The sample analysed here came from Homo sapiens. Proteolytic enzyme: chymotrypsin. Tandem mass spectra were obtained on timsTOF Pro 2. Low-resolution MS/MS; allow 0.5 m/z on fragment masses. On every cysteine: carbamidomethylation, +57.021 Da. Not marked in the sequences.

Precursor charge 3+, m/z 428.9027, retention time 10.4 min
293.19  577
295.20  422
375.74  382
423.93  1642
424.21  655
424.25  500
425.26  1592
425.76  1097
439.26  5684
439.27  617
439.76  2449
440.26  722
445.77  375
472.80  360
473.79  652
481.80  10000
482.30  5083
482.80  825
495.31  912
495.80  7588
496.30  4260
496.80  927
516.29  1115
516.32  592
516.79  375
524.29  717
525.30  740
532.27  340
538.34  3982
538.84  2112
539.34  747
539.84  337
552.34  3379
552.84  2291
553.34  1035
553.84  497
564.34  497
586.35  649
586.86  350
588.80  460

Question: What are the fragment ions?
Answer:
| m/z | ion |
|---|---|
| 295.20 | y2 |
| 564.34 | b5 |
| 495.80 | b9++ |
| 552.34 | b10++ |
| 439.26 | y7++ or b8++ |

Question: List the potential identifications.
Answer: RHGGRQGQIIY
How sure: secure, 99%

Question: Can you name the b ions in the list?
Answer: b5, b9 and b10.